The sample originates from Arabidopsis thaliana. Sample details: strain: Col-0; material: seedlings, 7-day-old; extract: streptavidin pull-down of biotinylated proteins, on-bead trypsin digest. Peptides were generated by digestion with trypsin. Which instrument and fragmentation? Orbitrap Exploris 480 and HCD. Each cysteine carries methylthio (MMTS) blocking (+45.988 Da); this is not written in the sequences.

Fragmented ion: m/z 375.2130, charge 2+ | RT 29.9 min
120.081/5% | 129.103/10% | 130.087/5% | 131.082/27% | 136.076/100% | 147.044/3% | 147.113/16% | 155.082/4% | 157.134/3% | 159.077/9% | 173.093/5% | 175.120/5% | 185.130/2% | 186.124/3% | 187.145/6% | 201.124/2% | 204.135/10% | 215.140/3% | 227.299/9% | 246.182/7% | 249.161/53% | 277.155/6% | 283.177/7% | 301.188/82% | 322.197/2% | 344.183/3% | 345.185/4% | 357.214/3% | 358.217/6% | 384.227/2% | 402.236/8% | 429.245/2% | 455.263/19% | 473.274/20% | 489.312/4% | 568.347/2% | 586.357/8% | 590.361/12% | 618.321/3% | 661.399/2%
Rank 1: YIATPGK, secure
Chemical formula: C35H56N8O10
Calculated mass: 748.4119 Da
Share of listed intensity explained: 76%
Protein: Fructose-bisphosphate aldolase 5, cytosolic (FBA5, O65581)
Position in protein: 18-24
Protein's organism: Arabidopsis thaliana
Order taken from the database: none
Peak labels: y1-H2O = 129.103, y1-NH3 = 130.087, imm(Y) = 136.076, y1 = 147.113, PG internal = 155.082, IA-CO internal = 157.134, AT internal = 173.093, IA internal = 185.130, y2-H2O = 186.124, y2 = 204.135, a2 = 249.161, b2 = 277.155, y3-H2O = 283.177, y3 = 301.188, y4-H2O = 384.227, y4 = 402.236, y5-H2O = 455.263, y5 = 473.274, y6-H2O = 568.347, y6 = 586.357